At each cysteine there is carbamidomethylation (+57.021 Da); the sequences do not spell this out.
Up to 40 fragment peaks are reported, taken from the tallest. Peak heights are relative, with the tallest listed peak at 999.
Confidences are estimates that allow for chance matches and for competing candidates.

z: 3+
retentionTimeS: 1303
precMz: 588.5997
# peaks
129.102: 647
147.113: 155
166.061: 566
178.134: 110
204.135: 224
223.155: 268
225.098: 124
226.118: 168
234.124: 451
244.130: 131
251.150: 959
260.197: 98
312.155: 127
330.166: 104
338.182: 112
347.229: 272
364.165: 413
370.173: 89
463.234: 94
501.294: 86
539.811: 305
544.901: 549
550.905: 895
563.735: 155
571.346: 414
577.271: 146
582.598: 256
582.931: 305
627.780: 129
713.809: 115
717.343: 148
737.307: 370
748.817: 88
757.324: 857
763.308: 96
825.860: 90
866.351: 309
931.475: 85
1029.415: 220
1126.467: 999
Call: IHSGDKPYECNVCGK, very strong, 99%
Modifications: only the fixed ones; Calculated mass: 1762.7767 Da; Bond coverage: 13 of 14; Protein match: Zinc finger protein OZF (ZNF146, Q15072); Protein positions: 205-219; Order taken from the database: G4-D5
Peak labels:
147.11 → y1
204.14 → y2
364.17 → y3
463.23 → y4
577.27 → y5
737.31 → y6
866.35 → y7
1029.42 → y8
1126.47 → y9
563.74 → y9^2
627.78 → y10^2
713.81 → y12^2
757.32 → y13^2
825.86 → y14^2
550.91 → y14^3
251.15 → b2
338.18 → b3
129.10 → y1-H2O
748.82 → y13-NH3^2
223.16 → a2
582.60 → prec-H2O^3
225.10 → internal HS
244.13 → internal DK
763.31 → internal PYECNV
582.93 → prec-H2O^3 M+1

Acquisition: The origin of the sample is Homo sapiens. Conditions of this sample: strain: U2OS; treatment: hydroxyurea; time: 24 h; extract: His10-SUMO-2 conjugate purification (denaturing). The proteins had been digested by trypsin. Ions fragmented via HCD.